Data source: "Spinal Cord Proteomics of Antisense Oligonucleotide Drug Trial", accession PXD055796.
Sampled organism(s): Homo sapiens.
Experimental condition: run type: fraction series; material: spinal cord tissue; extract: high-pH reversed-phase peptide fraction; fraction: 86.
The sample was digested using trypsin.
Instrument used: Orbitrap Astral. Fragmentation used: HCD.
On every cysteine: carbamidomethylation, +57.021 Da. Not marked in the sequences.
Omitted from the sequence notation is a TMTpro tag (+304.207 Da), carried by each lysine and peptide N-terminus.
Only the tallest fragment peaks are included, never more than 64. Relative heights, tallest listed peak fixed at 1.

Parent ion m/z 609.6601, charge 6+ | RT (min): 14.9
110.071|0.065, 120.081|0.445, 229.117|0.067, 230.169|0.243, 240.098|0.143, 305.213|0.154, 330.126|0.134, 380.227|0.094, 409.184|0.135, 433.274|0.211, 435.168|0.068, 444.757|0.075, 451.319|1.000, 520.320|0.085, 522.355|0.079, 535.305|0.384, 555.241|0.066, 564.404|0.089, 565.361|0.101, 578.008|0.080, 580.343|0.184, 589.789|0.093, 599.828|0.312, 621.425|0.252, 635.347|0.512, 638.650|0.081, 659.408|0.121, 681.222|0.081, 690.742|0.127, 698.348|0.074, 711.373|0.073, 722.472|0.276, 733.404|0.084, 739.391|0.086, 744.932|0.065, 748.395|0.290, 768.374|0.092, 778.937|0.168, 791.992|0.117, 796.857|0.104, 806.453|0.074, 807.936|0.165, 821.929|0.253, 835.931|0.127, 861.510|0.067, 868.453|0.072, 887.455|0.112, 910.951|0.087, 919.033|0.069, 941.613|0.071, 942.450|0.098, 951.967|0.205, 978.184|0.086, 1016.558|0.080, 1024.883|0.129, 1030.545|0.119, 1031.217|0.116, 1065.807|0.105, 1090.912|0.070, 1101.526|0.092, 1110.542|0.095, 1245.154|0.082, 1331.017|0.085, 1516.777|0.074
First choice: QFAPIHAEAPEFMEMSVEQEILVTGIK
Est. probability: 0.99
Close rivals: none found
Modifications: only the fixed ones
Elemental formula: C153[13C]14H264N34[15N]4O48S2
Theoretical neutral mass: 3651.9178 Da
Precursor mass error: -0.2 ppm
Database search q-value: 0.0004
From protein: ATP synthase F(1) complex subunit beta, mitochondrial (ATP5F1B, P06576)
Observed mass: 3651.917 Da
Order not fixed by the main ion series: A3-I5, H6-A7, P10-E11, M15-V17, E18-V23
Annotated peaks: 451.319 y1, 635.347 b9^2, 120.081 F immonium, 535.305 b7^2, 599.828 b8^2, 748.395 b11^2, 722.472 y4, 821.929 b12^2, 621.425 y3, 433.274 b1, 951.967 b14^2, 580.343 b2, 305.213 whole tag, 409.184 internal-HAEA, 887.455 b13^2, 1110.542 b17^2, 1101.526 b17-18^2, 564.404 y2, 739.391 b11-18^2, 861.510 b5, 229.117 internal-VE, 110.071 H immonium